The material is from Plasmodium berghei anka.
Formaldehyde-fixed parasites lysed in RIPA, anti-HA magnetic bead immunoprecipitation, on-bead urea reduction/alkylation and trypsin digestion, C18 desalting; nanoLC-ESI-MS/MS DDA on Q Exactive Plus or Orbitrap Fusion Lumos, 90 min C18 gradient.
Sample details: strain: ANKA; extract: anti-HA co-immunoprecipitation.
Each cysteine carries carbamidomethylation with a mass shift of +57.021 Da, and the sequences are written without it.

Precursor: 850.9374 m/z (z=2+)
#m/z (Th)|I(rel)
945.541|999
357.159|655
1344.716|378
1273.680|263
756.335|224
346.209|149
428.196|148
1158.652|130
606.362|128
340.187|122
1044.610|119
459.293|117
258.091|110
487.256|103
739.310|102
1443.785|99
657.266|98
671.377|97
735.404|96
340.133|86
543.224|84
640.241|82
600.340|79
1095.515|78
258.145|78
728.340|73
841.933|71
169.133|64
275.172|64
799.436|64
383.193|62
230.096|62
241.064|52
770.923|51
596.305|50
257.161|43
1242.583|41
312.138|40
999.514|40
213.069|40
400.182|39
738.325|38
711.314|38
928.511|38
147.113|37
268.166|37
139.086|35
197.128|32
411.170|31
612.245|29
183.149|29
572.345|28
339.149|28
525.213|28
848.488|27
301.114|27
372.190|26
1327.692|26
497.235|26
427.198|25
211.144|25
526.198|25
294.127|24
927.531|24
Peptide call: CPVADNVPIEFLAQK
Match confidence: 0.99
Elemental formula: C76H121N19O23S
Share of listed intensity explained: 91%
Bond coverage: 14 of 14
Neutral mass: 1699.860 Da
Assignments: 945.541 y8, 357.159 b3, 1344.716 y12, 1273.680 y11, 756.335 b7, 346.209 y3, 428.196 b4, 1158.652 y10, 606.362 y5, 340.187 internal-PIE, 1044.610 y9, 459.293 y4, 258.091 b2, 487.256 internal-PIEF, 739.310 b7-NH3, 1443.785 y13, 657.266 b6, 671.377 internal-PIEFLA, 735.404 y6, 543.224 b5, 640.241 b6-NH3, 600.340 internal-PIEFL, 1095.515 b10, 258.145 y2-NH3, 728.340 a7, 841.933 parent-H2O++, 169.133 internal-PV-CO, 275.172 y2, 383.193 internal-PVAD, 230.096 a2, 770.923 y14++, 596.305 internal-PVADNV, 257.161 y2-H2O, 1242.583 b11, 400.182 internal-VADN, 738.325 b7-H2O, 928.511 y8-NH3, 147.113 y1, 268.166 internal-PVA, 197.128 internal-PV, 183.149 internal-PI-CO, 339.149 b3-H2O, 525.213 b5-H2O, 848.488 y7, 301.114 internal-ADN, 1327.692 y12-NH3, 497.235 internal-PVADN, 211.144 internal-PI, 927.531 y8-H2O